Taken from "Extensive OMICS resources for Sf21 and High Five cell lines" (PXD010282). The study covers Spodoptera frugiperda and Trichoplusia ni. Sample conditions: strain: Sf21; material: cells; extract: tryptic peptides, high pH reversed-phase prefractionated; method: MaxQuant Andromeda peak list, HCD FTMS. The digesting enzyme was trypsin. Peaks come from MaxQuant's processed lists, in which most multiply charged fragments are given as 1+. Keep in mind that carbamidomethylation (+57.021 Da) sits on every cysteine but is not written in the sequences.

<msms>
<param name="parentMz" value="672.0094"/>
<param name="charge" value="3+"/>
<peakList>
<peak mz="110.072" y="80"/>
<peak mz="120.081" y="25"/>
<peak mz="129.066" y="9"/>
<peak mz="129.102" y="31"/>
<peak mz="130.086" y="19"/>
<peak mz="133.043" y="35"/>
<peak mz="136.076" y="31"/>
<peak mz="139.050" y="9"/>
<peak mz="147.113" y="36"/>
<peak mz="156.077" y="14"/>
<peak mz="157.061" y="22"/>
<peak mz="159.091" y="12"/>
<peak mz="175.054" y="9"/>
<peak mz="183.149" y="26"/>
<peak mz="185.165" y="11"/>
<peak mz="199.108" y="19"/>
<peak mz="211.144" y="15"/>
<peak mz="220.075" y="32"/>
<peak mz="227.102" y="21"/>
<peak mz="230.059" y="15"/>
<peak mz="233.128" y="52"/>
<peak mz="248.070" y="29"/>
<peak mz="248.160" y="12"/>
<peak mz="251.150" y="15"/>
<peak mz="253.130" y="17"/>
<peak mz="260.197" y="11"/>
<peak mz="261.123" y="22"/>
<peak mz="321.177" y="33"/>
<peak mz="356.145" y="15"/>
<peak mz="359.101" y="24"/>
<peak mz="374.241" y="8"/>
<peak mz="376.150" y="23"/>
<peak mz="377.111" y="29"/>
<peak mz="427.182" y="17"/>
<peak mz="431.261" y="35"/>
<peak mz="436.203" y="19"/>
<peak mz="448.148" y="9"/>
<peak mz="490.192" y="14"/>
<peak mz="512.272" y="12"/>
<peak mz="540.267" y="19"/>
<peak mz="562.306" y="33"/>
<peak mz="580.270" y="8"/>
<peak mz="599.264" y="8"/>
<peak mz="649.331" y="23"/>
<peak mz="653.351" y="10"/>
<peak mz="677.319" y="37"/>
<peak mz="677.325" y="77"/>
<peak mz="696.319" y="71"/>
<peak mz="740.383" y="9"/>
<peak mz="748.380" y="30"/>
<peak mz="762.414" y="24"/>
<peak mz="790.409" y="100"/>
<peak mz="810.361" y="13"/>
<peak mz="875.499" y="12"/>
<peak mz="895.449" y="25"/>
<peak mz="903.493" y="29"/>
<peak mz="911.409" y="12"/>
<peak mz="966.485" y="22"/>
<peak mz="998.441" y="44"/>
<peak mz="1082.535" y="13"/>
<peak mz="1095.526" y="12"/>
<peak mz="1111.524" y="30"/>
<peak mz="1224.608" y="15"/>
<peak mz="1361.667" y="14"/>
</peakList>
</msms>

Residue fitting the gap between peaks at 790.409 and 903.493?
That is a gap of 113.084, so it matches leucine or isoleucine (L/I) (residue mass 113.084).

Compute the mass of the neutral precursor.
By the relation M = (m/z − 1.00728) × 3, M is 2013.006 Da.

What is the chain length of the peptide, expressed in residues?
18 residues.

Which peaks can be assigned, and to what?
- y1, 147.113
- y3, 321.177
- y4, 436.203
- y5, 599.264
- y6, 696.319
- y7, 810.361
- y8, 911.409
- y9, 998.441
- y10, 1111.524
- y11, 1224.608
- y12, 1361.667
- b2, 211.144
- b5, 540.267
- b6, 653.351
- b7, 790.409
- b8, 903.493
- y1-H2O, 129.102
- y1-NH3, 130.086
- a2, 183.149
- a5, 512.272
- a7, 762.414
- a8, 875.499
- int. PE-CO, 199.108
- int. PE, 227.102
- int. PY-CO, 233.128
- int. LH, 251.150
- int. PY, 261.123
- int. PEE, 356.145
- int. PYD, 376.150
- int. PEEA, 427.182
- int. NPYD, 490.192
- int. PEEALH, 677.325
- imm H, 110.072
- imm Y, 136.076

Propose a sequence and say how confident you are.
#1 LPEEALHLISTNPYDSSK, probability 99%

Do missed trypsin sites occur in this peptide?
No, none.

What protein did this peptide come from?
Piwi-like protein Ago3 (LOC126910677, A0A9R0ETS3, Spodoptera frugiperda), residues 240 to 257 (shared; other genes: 1).